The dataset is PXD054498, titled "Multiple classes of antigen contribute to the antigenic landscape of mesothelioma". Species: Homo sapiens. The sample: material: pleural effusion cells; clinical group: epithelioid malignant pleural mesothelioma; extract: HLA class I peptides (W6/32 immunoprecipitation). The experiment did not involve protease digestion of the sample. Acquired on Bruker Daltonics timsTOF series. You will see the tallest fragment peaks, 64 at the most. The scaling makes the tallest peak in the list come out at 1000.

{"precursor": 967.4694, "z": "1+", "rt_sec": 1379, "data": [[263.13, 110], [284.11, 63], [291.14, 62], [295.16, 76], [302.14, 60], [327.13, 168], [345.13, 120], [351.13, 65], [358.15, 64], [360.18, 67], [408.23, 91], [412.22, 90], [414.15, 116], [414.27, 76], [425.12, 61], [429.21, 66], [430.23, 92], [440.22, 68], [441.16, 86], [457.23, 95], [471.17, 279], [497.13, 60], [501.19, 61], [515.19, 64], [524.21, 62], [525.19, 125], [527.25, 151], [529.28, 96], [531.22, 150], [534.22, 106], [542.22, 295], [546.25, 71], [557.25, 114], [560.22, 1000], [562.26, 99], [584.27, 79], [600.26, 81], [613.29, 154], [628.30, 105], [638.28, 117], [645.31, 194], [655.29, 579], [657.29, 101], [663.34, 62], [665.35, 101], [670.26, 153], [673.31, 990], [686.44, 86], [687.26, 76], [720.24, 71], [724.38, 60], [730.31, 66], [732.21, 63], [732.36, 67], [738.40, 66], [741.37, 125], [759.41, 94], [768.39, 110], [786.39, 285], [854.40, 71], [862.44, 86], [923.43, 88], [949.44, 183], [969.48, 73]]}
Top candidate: SEQSGAIIY [near certain]
Mods: none
Bonds covered: 4 of 8
Protein match: SH2 domain-containing protein 3C (SH2D3C, Q8N5H7)
Precursor neutral mass: 966.462 Da
Stretches of unproven order: S1-Q3, S4-A6
Explained peaks: y2 = 295.16, b3 = 345.13, b4-H2O = 414.15, b5-H2O = 471.17, b6-H2O = 542.22, b6 = 560.22, a7 = 645.31, b7-H2O = 655.29, b7 = 673.31, b8-H2O = 768.39, b8 = 786.39, y8-H2O = 862.44, prec-H2O = 949.44